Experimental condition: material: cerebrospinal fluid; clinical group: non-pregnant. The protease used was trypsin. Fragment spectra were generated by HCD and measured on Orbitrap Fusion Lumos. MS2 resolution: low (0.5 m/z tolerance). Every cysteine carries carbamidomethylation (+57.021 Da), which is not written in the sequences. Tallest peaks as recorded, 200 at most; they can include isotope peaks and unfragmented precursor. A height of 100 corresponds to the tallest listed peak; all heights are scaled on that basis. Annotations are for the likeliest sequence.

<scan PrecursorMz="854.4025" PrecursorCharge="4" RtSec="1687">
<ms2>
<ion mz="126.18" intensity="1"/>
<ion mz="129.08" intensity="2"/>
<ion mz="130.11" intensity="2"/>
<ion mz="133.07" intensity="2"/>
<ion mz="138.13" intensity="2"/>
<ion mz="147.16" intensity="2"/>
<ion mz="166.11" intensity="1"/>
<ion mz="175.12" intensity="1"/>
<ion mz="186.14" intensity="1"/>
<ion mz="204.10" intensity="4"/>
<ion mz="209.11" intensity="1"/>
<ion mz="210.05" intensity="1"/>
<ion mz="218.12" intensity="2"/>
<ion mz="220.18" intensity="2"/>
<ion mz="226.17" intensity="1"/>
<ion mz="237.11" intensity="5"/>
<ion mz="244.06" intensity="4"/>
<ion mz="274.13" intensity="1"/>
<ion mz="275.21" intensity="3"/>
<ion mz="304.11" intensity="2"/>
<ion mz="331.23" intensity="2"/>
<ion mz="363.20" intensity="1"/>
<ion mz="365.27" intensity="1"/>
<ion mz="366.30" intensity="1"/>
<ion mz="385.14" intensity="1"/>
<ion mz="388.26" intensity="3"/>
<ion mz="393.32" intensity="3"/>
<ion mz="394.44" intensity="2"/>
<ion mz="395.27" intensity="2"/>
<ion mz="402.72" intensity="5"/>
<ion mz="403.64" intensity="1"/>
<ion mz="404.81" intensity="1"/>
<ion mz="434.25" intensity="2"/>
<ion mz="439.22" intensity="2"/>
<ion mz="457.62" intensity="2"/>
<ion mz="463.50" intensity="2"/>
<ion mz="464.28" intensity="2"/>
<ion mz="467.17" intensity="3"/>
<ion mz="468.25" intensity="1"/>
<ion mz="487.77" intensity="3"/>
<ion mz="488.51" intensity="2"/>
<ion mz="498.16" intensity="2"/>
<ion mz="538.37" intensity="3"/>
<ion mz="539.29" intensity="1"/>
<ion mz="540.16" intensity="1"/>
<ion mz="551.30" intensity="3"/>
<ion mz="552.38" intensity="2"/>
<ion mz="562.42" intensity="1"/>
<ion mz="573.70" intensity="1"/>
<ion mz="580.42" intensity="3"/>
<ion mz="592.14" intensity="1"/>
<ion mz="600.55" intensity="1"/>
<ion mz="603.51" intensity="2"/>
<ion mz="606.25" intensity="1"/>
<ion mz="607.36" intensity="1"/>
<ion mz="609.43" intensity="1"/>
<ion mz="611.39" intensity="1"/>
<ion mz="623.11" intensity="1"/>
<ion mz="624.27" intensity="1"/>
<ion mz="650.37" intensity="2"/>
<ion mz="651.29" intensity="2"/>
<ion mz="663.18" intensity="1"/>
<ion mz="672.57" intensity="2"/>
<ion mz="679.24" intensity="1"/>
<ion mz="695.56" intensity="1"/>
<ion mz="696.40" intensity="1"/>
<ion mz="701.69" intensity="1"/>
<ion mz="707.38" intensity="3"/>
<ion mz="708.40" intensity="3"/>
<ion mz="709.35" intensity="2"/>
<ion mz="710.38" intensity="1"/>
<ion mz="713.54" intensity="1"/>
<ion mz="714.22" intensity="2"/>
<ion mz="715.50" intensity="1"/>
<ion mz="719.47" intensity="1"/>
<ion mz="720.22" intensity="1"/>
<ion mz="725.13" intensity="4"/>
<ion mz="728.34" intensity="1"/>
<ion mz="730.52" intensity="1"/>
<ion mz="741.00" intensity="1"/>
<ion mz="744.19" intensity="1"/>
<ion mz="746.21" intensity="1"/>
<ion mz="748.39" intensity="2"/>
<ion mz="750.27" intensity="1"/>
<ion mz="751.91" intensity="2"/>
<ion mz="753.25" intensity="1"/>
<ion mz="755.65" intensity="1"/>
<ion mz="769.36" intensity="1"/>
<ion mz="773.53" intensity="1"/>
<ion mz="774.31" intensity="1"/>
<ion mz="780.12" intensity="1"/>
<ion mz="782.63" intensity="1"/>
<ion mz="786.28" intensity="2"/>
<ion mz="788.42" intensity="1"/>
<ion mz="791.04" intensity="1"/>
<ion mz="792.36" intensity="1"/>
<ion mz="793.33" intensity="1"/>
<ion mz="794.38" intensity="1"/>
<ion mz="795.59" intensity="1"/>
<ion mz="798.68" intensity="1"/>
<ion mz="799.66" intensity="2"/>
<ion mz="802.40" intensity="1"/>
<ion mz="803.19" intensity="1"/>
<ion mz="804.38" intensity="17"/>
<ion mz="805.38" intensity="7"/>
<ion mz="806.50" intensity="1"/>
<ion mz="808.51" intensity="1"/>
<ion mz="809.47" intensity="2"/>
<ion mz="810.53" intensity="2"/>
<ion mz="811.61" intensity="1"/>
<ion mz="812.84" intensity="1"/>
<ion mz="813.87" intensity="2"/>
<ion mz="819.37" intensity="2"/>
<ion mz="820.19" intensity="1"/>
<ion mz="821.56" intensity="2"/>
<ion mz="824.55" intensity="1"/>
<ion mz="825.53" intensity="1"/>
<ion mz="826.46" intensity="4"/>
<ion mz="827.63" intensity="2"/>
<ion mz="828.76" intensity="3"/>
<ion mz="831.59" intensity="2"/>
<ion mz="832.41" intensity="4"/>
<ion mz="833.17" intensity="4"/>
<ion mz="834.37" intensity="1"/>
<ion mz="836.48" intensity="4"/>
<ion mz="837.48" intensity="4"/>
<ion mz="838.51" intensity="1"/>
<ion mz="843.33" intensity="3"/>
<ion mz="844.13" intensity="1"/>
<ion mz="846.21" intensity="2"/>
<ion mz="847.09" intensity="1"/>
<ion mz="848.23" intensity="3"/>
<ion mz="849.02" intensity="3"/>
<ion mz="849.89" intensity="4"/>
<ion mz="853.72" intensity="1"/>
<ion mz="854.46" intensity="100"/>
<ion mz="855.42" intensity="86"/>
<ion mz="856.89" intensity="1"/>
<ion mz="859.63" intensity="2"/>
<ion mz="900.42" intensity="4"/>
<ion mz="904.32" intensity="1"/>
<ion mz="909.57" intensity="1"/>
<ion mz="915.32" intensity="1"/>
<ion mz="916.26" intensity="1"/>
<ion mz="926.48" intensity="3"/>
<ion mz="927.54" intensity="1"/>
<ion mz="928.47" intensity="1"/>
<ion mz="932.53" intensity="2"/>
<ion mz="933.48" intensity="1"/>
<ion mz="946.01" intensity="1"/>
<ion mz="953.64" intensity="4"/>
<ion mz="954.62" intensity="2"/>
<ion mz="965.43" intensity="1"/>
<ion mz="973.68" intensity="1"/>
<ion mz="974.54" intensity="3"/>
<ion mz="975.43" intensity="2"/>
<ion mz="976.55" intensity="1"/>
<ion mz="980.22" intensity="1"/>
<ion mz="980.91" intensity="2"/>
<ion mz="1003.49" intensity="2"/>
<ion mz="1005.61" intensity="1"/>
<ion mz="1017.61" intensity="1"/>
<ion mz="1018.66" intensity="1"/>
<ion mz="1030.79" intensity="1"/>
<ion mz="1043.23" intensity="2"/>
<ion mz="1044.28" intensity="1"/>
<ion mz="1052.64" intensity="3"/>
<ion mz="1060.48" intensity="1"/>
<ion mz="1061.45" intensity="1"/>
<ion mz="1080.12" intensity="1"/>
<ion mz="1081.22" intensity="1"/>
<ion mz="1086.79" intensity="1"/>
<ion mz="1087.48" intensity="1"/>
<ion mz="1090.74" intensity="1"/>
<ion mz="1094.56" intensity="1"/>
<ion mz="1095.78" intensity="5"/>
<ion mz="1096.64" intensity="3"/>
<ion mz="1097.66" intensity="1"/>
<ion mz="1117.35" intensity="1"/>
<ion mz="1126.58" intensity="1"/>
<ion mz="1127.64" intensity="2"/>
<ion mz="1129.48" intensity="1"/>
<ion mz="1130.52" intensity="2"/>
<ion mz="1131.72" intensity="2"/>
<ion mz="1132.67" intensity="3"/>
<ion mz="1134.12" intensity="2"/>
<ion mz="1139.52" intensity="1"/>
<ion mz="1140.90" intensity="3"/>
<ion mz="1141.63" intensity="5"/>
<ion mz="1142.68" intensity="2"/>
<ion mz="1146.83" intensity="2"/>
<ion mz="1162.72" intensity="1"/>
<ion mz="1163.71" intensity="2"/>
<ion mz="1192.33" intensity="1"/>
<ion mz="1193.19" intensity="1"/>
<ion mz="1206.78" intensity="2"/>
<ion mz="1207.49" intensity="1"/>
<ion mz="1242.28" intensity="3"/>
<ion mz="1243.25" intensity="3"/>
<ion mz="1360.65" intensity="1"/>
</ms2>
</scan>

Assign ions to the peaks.
y1 175.12, y3 363.20, y4 434.25, y6 650.37, y7 707.38, y8 804.38, y9 932.53, y10 1003.49, b4 393.32, b9 926.48, b15 2+ 741.00, b16 2+ 809.47, b23 2+ 1206.78, b24 2+ 1242.28, b7-H2O 696.40, y8 M+1 805.38, b9 M+1 927.54, y9 M+1 933.48

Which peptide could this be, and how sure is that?
AALHPSHPDPVTVTGHVTESSCMAQPGTDATSR
How sure: confident

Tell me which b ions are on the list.
b4, b9, b15, b16, b23 and b24.